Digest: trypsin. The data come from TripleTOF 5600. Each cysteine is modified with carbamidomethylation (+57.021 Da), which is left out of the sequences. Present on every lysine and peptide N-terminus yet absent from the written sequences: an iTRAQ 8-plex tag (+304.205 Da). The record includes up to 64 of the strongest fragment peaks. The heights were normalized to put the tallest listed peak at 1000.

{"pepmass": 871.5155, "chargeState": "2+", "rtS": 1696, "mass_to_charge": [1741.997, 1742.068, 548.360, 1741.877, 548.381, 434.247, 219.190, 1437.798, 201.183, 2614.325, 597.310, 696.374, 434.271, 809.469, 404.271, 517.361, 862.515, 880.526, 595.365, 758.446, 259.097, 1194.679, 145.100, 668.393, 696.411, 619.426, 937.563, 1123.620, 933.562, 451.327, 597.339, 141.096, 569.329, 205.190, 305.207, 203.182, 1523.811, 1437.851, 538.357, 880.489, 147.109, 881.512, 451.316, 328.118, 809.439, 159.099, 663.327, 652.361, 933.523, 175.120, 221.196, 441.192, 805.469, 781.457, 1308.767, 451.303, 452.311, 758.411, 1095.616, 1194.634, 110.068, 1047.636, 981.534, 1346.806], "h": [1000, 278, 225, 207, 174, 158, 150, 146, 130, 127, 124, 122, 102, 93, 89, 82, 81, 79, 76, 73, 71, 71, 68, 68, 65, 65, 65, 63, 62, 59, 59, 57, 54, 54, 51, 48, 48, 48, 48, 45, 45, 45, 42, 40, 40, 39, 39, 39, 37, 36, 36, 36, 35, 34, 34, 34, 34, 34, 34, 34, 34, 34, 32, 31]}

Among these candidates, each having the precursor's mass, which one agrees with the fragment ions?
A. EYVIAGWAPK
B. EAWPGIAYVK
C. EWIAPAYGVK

The answer is EYVIAGWAPK, option A. Matched fragment ions of the b and y series: 11 for A, 3 for B and 3 for C.

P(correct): 0.99
Fragment matches: 434.247: b1 | 451.316: y1 | 548.381: y2 | 569.329: a2 | 597.310: b2 | 668.393: a3 | 696.374: b3 | 809.469: b4 | 862.515: y5 | 933.562: y6 | 1095.616: a7 | 1123.620: b7 | 1194.634: b8 | 1308.767: y9 | 1741.997: precursor